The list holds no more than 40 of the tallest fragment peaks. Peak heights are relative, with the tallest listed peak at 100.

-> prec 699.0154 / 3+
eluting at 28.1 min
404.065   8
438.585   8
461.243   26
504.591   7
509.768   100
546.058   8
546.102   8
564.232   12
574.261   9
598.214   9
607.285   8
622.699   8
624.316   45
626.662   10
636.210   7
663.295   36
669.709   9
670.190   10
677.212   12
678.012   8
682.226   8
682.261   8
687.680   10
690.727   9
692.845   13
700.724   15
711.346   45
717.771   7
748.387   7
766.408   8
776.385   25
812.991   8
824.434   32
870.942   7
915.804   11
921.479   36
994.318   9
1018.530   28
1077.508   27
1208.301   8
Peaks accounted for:
624.32	y5+
711.35	y6+ +S
824.43	y7+ +L
921.48	y8+ +P
461.24	y8++
1018.53	y9+ +P
509.77	y9++
766.41	y14++
564.23	b5+
663.30	b6+ +V
776.39	b7+ +L
1077.51	b10+ +VSD
692.85	b13++ +PPL
607.29	y5-NH3+
748.39	a7+
First choice: PEEHAVLVSDPPLSPHTNR
Confidence: 90%
PTMs: none; Calculated mass: 2094.0494 Da; Precursor mass error: -11.9 ppm; Explained intensity: 67%; Backbone bonds with an ion: 8 of 18; Precursor neutral mass: 2094.024 Da

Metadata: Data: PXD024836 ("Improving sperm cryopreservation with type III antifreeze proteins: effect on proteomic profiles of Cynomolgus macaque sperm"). Sample details: organism: Macaca fascicularis; material: sperm. The proteins were cleaved with trypsin. Which instrument? timsTOF Pro.